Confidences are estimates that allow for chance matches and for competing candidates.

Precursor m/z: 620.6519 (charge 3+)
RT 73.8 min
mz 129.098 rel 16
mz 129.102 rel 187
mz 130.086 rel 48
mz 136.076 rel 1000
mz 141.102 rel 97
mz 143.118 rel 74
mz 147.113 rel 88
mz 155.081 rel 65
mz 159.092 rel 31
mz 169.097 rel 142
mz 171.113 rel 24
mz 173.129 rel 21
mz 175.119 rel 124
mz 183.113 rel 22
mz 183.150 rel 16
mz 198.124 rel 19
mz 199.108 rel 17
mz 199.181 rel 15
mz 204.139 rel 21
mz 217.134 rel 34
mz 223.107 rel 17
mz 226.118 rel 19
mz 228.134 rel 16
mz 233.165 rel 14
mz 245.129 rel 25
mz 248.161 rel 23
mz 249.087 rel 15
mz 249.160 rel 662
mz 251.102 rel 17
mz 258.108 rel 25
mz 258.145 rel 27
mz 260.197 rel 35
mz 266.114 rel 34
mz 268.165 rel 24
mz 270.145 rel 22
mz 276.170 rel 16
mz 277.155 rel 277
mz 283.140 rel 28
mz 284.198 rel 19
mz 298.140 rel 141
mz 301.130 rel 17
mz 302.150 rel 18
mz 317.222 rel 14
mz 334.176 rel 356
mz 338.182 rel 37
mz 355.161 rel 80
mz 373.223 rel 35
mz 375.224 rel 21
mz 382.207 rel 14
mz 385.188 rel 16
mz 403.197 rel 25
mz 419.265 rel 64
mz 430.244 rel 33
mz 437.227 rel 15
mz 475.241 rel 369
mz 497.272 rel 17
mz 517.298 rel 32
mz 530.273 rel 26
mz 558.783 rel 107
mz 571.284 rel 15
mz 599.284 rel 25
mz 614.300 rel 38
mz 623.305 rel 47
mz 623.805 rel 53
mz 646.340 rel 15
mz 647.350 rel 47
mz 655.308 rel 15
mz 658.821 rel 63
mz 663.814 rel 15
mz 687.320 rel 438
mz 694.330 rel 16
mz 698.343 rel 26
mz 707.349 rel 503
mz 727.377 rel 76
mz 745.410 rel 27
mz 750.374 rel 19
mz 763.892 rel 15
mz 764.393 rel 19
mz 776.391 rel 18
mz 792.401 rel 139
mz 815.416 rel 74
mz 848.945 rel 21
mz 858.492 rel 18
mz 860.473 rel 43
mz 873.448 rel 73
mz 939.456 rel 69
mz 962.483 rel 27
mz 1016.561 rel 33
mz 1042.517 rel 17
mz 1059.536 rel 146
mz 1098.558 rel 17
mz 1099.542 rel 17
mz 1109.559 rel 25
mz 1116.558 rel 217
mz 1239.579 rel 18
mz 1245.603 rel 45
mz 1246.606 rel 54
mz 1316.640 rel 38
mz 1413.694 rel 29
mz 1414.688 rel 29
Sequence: YLGLPAEGPFKPDHYR
Conf.: secure, 99%
Modified residues: none; Formula: C88H126N22O23; Error: -1.5 ppm; Cleavages seen: 14 of 15; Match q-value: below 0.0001; Source protein: adenosylhomocysteinase (ahcy, A0A8C4ESD6); Position in protein: 424-439; Species: Dicentrarchus labrax; Precursor neutral mass: 1858.934 Da; Order taken from the database: P12-D13
Fragment ions: y1 at 175.12, y2 at 338.18, y3 at 475.24, y5 at 687.32, y6 at 815.42, y7 at 962.48, y8 at 1059.54, y8^2+ at 530.27, y9 at 1116.56, y9^2+ at 558.78, y10 at 1245.60, y10^2+ at 623.31, y11 at 1316.64, y11^2+ at 658.82, y12 at 1413.69, y12^2+ at 707.35, y13^2+ at 763.89, y14^2+ at 792.40, y15^2+ at 848.95, b2 at 277.16, b3 at 334.18, y8-NH3 at 1042.52, y9-H2O at 1098.56, y10-H2O^2+ at 614.30, y12-H2O^2+ at 698.34, a2 at 249.16, internal PA-CO at 141.10, internal LG-CO at 143.12, internal GP at 155.08, internal PA at 169.10, internal LG at 171.11, internal PF-CO at 217.13, internal PF at 245.13, internal AEG at 258.11, internal GLP at 268.17, internal FK at 276.17, internal LGL at 284.20, internal PAE at 298.14, internal HY at 301.13, internal GPF at 302.15, internal PAEG at 355.16, internal PFK at 373.22, internal GPFK at 430.24, internal PAEGPF at 599.28, imm(Y) at 136.08, y10^2+ 13C at 623.81, y13^2+ 13C at 764.39, y10 13C at 1246.61, y12 13C at 1414.69

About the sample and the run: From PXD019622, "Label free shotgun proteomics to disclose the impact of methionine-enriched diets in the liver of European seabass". The sample comes from Dicentrarchus labrax. European seabass juveniles were fed plant-based diets with four dietary methionine levels (0.77%, 1%, 1.36% and 1.66% w/w; 1% is the reference diet) for 85 days in triplicate tanks. Liver proteomes of three fish per tank (nine per diet) were compared by label-free shotgun proteomics to assess the hepatic response to methionine supplementation. Sample conditions: material: liver; time: 85 days of feeding. Digestion enzyme: trypsin. Source instrument: Q Exactive.